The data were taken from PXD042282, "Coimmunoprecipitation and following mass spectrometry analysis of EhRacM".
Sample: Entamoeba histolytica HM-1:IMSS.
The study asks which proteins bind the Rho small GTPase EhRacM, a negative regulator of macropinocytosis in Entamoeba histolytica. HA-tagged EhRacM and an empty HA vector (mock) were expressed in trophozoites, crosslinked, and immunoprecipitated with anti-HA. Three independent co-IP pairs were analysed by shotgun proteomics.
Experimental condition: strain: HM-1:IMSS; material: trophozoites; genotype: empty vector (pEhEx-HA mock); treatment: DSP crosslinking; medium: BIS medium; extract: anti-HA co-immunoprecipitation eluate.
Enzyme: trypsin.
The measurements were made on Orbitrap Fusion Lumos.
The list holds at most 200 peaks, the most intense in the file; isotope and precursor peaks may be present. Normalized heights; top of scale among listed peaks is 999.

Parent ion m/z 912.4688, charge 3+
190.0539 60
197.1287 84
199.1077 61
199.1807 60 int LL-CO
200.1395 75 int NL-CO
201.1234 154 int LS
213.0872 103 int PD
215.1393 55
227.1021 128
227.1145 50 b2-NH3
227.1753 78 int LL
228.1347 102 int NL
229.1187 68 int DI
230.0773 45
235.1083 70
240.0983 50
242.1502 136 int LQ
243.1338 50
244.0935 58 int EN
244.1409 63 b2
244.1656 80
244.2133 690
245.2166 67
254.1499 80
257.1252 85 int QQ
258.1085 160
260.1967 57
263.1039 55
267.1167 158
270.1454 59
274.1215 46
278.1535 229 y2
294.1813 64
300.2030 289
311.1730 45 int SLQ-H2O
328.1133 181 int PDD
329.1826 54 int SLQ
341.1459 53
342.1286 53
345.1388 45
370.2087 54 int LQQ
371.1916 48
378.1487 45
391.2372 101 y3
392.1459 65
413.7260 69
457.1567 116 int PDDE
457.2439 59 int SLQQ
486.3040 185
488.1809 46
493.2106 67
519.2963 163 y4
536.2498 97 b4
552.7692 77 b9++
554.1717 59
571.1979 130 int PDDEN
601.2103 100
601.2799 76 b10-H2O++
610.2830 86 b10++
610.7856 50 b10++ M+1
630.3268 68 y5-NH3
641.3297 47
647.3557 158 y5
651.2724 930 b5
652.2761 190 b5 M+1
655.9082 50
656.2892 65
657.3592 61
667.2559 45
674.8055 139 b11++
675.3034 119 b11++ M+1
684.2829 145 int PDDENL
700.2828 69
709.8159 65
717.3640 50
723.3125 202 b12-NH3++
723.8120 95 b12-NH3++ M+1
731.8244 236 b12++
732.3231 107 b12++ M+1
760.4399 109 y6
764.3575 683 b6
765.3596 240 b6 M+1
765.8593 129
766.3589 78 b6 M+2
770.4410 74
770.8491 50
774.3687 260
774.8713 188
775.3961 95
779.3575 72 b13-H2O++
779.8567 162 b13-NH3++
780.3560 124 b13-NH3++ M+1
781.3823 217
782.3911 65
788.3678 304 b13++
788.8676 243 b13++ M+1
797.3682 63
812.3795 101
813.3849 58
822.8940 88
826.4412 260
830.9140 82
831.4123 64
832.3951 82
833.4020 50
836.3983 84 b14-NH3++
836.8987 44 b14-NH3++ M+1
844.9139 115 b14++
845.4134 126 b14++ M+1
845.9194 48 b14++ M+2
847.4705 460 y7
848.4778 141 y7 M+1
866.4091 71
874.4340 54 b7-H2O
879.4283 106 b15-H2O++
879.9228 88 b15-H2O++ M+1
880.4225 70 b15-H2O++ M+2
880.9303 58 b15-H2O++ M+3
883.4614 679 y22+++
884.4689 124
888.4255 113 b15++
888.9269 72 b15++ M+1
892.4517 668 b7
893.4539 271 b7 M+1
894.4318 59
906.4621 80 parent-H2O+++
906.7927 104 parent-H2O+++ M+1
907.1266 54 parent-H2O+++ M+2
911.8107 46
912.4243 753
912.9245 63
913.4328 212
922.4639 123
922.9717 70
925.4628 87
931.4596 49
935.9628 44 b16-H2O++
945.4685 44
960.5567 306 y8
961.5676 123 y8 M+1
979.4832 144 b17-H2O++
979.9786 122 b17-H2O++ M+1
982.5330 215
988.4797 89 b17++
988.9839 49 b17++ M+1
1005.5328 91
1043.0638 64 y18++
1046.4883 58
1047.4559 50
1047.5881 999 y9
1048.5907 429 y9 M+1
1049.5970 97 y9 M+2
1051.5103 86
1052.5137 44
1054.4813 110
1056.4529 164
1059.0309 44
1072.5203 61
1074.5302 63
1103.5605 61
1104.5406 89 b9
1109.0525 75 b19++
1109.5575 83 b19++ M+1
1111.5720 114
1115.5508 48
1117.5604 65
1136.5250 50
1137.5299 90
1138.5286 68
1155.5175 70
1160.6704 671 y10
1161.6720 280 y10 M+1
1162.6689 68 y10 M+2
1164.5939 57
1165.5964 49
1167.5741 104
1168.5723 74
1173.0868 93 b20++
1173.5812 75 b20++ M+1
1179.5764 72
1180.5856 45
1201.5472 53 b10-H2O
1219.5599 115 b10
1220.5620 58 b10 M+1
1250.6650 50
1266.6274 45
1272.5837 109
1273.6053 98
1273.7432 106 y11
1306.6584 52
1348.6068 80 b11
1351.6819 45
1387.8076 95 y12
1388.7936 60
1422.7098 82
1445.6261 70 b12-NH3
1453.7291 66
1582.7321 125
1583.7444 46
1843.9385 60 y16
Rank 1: SRYEDIKPDDENLLSLSLQQIMK - confident, 99%
Calculated monoisotopic mass: 2734.3847 Da; Error: -0.1 ppm; From protein: Dynamin-like protein (EHI_052740, C4M3R5); Precursor neutral mass: 2734.385 Da; Residues whose order the peaks leave open: Y3-E4, P8-D9, M22-K23
Probably co-isolated: DAAIAAGAPENC(+57.02)IQWIEFGGIEASNK, charge 3, m/z 911.44; its peaks: b3 258.1085, b4 371.1916, b8 641.3297, y8 775.3961, y9 922.4639, y10 1051.5103, y11 1164.5939